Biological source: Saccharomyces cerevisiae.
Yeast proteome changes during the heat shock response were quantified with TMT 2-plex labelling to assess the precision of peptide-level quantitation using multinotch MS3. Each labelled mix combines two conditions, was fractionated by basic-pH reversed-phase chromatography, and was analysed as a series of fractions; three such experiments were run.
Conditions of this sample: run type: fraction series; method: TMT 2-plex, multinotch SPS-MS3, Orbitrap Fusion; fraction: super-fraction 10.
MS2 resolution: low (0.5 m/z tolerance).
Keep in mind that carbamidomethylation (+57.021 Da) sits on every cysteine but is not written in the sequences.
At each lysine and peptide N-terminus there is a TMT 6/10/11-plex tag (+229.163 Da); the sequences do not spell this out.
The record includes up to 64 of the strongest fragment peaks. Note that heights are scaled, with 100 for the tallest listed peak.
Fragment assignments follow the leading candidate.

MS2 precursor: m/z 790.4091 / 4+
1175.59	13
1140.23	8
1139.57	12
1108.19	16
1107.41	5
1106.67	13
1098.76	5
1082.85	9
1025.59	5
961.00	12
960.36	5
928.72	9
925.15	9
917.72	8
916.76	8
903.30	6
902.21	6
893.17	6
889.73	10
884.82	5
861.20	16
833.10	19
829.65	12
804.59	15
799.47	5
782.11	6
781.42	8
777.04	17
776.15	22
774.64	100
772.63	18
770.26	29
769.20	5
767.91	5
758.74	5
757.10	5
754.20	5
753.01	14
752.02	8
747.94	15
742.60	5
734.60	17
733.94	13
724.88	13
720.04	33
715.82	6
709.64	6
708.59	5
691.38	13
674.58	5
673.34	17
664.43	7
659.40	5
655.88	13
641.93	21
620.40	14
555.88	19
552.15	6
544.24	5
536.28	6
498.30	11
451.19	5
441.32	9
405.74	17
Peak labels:
552.15,y4
641.93,y9²⁺
691.38,y10²⁺ +V
747.94,y11²⁺ +L
804.59,y12²⁺ +L
861.20,y13²⁺ +L
925.15,y14²⁺ +Q
961.00,y15²⁺ +A
1082.85,y17²⁺ +DE
1139.57,y18²⁺ +N
1175.59,y19²⁺ +A
829.65,y20³⁺ +H
544.24,b3 +TVN
673.34,b4 +E
405.74,b5²⁺ +H
441.32,b6²⁺ +A
498.30,b7²⁺ +N
555.88,b8²⁺ +D
620.40,b9²⁺ +E
655.88,b10²⁺ +A
720.04,b11²⁺ +Q
833.10,b13²⁺ +LL
889.73,b14²⁺ +L
Possible peptides:
1. TVNEHANDEAQLLLVGNKSDM[Oxidation]ETR (confidence 0.99)
Calculated mass: 3157.6079 Da
Share of listed intensity explained: 42%
Bonds covered: 14 of 23
Species: Saccharomyces cerevisiae
Measured neutral mass: 3157.607 Da
Residues the ladder does not order: T1-N3, G16-D20, M21-R24